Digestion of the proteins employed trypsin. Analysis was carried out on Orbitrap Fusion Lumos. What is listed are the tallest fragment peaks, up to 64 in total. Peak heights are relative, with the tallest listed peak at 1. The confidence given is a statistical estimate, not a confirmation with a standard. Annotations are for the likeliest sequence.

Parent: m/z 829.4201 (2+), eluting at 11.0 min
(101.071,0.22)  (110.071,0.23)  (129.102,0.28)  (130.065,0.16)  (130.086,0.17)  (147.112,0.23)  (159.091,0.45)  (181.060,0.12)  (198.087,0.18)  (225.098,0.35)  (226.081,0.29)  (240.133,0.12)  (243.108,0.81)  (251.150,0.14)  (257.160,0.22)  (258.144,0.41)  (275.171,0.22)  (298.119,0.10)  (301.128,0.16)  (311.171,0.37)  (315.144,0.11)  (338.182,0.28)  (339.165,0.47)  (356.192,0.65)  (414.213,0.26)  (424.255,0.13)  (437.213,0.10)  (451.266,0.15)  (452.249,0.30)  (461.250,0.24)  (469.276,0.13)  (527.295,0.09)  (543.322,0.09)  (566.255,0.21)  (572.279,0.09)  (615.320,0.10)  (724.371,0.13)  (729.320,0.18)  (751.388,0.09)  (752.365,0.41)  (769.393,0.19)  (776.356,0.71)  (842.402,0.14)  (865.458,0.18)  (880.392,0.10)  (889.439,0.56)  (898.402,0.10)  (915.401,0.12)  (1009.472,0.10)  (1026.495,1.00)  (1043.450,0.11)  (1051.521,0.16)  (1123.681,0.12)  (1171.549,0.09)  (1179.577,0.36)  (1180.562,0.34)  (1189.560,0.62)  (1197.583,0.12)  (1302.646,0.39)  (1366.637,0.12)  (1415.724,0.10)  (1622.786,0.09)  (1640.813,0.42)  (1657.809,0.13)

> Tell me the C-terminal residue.
Lysine, i.e. K.

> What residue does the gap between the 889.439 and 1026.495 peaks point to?
Gap of 137.056 observed, consistent with residue mass 137.059 for histidine (H).

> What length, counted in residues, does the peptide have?
13 residues in total.

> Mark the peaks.
  147.112 y(1) +K
  275.171 y(2) +Q
  461.250 y(3) +W
  776.356 y(6) +GEE
  889.439 y(7) +L
  1026.495 y(8) +H
  1189.560 y(9) +Y
  1302.646 y(10) +L
  1415.724 y(11) +I
  243.108 b(2) +QN
  356.192 b(3) +I
  469.276 b(4) +L
  769.393 b(6) +YH
  1197.583 b(10)
  129.102 y(1)-H2O
  130.086 y(1)-NH3
  257.160 y(2)-H2O
  258.144 y(2)-NH3
  572.279 y(4)-H2O
  1009.472 y(8)-NH3
  1171.549 y(9)-H2O
  225.098 b(2)-H2O
  226.081 b(2)-NH3
  338.182 b(3)-H2O
  339.165 b(3)-NH3
  451.266 b(4)-H2O
  452.249 b(4)-NH3
  751.388 b(6)-H2O
  752.365 b(6)-NH3
  865.458 b(7)-NH3
  1051.521 b(9)-NH3
  1179.577 b(10)-H2O
  1180.562 b(10)-NH3
  1366.637 b(11)-NH3
  101.071 a(1)
  251.150 internal HL
  301.128 internal YH
  315.144 internal WQ
  414.213 internal LYH
  437.213 internal HLGE
  527.295 internal ILYH
  110.071 imm H
  159.091 imm W

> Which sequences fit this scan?
QNILYHLGEEWQK
Estimated probability: 0.99
Next best: none

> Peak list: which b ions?
b2, b3, b4, b6 and b10.

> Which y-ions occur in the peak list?
y1, y2, y3, y6, y7, y8, y9, y10 and y11.